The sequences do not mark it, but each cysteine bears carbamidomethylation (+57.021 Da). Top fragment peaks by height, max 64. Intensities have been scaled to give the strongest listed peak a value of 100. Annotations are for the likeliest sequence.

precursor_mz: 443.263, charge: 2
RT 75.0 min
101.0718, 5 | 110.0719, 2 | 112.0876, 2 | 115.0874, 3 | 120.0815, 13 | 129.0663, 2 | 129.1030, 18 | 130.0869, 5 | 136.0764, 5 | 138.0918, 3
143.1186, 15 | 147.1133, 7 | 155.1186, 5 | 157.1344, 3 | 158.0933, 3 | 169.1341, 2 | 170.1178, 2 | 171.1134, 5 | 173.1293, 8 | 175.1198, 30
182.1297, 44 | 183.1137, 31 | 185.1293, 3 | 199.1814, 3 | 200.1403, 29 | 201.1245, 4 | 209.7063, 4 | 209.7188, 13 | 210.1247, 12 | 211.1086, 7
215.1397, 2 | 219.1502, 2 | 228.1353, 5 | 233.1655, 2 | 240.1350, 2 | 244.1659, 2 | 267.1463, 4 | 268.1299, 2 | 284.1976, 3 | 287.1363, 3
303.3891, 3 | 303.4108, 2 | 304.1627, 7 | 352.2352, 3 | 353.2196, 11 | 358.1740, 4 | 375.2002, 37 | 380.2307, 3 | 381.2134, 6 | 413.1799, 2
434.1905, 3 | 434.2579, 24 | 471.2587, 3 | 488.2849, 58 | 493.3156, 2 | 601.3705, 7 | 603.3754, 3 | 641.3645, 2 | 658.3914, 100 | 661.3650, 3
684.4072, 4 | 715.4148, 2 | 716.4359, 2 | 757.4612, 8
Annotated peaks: y_1 = 175.1198, y_2 = 304.1627, y_3 = 375.2002, y_4 = 488.2849, y_5 = 601.3705, y_6 = 658.3914, y_7 = 757.4612, b_2 = 228.1353, y_1-NH3 = 158.0933, y_2-NH3 = 287.1363, y_3-NH3 = 358.1740, y_4-NH3 = 471.2587, y_6-NH3 = 641.3645, b_2-H2O = 210.1247, b_2-NH3 = 211.1086, b_3-H2O = 267.1463, b_3-NH3 = 268.1299, b_4-H2O = 380.2307, b_4-NH3 = 381.2134, b_5-H2O = 493.3156, a_1 = 101.0718, a_2 = 200.1403, parent-H2O++ = 434.2579, int GL-CO = 143.1186, int LA-CO = 157.1344, int GL = 171.1134, int LA = 185.1293, int GLL = 284.1976, immonium R-NH3 = 112.0876
Candidates: {"QVGLLAER": "almost certain, 99%"}
Modifications: none; Formula: C38H68N12O12; Monoisotopic mass: 884.5080 Da; Explained intensity: 64%; Backbone bonds with an ion: 7 of 7; Protein's organism: Drosophila melanogaster; Neutral mass: 884.511 Da

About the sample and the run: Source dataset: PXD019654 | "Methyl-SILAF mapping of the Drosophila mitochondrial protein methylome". The biological material was derived from Drosophila melanogaster. Cleavage enzyme: trypsin. Fragment ions were generated by HCD.